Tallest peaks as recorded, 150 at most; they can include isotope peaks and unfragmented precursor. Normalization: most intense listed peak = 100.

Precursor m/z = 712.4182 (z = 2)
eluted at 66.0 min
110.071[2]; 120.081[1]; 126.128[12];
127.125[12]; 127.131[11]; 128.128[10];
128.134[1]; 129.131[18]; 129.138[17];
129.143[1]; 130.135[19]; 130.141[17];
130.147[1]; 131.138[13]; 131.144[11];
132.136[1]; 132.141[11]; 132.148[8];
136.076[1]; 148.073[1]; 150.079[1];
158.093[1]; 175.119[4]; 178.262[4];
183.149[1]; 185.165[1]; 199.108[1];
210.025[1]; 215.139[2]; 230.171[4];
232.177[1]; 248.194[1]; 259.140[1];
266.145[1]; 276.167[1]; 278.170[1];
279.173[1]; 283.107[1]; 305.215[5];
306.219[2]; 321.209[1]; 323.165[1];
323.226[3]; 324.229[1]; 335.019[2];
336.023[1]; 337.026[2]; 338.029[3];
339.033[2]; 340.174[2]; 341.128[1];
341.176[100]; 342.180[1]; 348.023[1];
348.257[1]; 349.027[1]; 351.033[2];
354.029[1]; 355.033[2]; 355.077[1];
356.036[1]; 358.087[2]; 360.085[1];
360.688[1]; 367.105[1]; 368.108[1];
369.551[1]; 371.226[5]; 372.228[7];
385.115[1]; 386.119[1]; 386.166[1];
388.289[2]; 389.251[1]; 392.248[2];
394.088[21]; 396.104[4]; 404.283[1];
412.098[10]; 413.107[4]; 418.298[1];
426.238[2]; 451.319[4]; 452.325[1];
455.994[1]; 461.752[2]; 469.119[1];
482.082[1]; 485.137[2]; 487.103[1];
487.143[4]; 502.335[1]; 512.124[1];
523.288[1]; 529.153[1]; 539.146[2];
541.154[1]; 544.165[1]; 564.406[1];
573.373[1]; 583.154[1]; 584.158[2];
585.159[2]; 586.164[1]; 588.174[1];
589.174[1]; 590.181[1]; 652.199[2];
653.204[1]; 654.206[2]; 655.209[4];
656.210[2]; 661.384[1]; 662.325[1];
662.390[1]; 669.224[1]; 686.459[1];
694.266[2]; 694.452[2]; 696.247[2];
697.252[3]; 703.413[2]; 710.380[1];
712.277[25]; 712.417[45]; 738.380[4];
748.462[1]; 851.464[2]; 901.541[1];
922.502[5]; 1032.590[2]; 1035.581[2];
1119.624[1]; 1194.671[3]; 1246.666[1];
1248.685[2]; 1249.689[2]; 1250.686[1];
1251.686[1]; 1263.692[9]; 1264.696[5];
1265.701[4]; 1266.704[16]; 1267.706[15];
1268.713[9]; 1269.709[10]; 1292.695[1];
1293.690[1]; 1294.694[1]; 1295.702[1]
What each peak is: 175.119: y1 +R, 276.167: y2 +T, 389.251: y3 +L, 502.335: y4 +I, 573.373: y5 +A, 686.459: y6 +L, 901.541: y8 +SQ, 1032.590: y9 +M, 392.248: b1 +(tmtpro)-S, 523.288: b2 +M, 738.380: b4 +SQ, 851.464: b5 +L, 922.502: b6 +A, 1035.581: b7 +I, 158.093: y1-NH3, 259.140: y2-NH3, 372.228: y3-NH3, 710.380: a4, 703.413: precursor-H2O^2, 712.417: precursor^2, 305.215: intact tag, 126.128: tag reporter, 127.125: tag reporter, 127.131: tag reporter, 128.128: tag reporter, 128.134: tag reporter, 129.131: tag reporter, 129.138: tag reporter, 129.143: tag reporter, 130.135: tag reporter, 130.141: tag reporter, 130.147: tag reporter, 131.138: tag reporter, 131.144: tag reporter, 132.136: tag reporter, 132.141: tag reporter, 132.148: tag reporter, 306.219: intact tag+i
Rank 1: (tmtpro)-SMSQLAILTR (confidence 90%)
Error: +2.1 ppm
Intensity explained: 41%
Backbone bonds with an ion: 8 of 9
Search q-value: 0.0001
Protein: Ubiquitin carboxyl-terminal hydrolase 47 (Usp47, Q8BY87)
Protein positions: 1222-1231
Species: Mus musculus
Neutral mass: 1422.822 Da

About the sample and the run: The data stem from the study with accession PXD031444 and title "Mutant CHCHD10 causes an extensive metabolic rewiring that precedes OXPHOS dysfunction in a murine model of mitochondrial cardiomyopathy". Sampled organism(s): Mus musculus. Peptides were produced with trypsin as the protease. Fragmentation: HCD; instrument: Orbitrap Fusion Lumos.